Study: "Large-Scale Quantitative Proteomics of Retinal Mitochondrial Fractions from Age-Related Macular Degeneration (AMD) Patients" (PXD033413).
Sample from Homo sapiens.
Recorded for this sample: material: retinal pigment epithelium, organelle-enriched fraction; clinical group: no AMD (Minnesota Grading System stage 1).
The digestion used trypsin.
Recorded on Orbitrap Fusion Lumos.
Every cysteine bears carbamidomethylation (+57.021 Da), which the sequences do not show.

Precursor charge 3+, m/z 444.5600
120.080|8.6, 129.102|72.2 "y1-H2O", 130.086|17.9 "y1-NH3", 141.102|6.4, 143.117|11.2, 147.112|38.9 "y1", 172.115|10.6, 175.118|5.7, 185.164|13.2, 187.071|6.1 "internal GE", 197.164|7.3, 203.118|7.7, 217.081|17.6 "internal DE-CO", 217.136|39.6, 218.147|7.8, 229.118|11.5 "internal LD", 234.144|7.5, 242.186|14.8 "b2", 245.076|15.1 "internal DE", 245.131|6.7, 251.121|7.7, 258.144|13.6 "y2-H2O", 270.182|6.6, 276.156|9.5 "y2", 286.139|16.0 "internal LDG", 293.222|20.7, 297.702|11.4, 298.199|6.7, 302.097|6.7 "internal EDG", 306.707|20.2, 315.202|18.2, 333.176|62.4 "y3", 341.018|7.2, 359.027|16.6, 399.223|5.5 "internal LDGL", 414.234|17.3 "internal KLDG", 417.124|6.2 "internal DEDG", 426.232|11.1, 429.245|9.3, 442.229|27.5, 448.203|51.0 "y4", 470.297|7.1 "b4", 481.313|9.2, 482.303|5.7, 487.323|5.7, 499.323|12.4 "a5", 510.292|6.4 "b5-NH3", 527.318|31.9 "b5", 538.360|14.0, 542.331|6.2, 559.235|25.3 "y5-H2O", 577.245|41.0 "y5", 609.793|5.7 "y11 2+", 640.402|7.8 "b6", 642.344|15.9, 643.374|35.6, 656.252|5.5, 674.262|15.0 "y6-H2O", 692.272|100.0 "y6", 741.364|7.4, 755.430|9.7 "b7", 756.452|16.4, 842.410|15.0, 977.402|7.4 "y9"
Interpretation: LKLDGLDEDGEK
Confidence: almost certain
Calculated monoisotopic mass: 1330.6616 Da
Precursor error: -2.6 ppm
Bonds covered: 11 of 11
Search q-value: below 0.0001
Source protein: Alpha-2-macroglobulin receptor-associated protein (LRPAP1, P30533)
Measured neutral mass: 1330.658 Da
Residues the ladder does not order: none
Probably mixed in: MLTINPAK (2+), giving 218.147 = y2, 245.131 = b2, 315.202 = y3, 429.245 = y4, 542.331 = y5, 643.374 = y6